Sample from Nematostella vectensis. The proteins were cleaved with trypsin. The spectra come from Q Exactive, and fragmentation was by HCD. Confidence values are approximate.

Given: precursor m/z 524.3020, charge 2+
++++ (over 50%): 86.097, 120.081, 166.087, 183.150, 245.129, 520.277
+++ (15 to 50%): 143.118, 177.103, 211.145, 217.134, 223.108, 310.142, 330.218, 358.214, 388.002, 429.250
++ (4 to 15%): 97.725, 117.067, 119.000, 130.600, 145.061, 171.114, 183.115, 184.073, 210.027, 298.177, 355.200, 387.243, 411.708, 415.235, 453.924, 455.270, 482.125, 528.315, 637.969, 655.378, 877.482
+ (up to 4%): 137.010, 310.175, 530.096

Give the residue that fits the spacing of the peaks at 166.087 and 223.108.
The peaks are 57.021 apart, matching glycine (G) with residue mass 57.021.

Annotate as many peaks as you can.
166.09,y1
223.11,y2
310.14,y3
520.28,y5
877.48,y8
171.11,b2
415.24,b4
528.32,b5
143.12,a2
117.07,int(SG-CO)
145.06,int(SG)
183.15,int(IP-CO)
211.15,int(IP)
217.13,int(PF-CO)
245.13,int(PF)
298.18,int(PIS)
355.20,int(PISG)
358.21,int(PFI)
86.10,imm(L/I)
120.08,imm(F)

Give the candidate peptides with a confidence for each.
1) AVPFIPISGF (99%)

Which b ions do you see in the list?
b2, b4 and b5.

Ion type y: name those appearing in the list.
y1, y2, y3, y5 and y8.